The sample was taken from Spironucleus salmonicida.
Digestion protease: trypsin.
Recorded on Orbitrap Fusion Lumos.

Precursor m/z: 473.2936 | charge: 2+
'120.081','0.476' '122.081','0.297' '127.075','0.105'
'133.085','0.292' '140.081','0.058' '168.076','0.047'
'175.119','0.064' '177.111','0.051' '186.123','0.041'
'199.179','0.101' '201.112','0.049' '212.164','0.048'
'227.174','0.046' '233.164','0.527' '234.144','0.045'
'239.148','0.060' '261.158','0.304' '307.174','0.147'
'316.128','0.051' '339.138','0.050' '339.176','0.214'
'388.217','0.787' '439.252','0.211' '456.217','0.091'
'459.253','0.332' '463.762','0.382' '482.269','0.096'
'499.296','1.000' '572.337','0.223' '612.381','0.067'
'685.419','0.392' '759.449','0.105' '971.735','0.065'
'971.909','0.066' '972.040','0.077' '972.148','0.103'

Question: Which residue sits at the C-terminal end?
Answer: K, lysine.

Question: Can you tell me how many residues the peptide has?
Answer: It has 9 residues.

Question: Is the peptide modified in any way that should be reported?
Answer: Nope.

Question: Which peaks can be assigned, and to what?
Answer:
y2: 234.144
y4: 388.217
y5: 459.253
y6: 572.337
y7: 685.419
b2: 261.158
a2: 233.164
internal LI-CO: 199.179
internal LI: 227.174
imm(F): 120.081

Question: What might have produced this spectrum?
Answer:
* FLIIAPGSK (very high, 99%)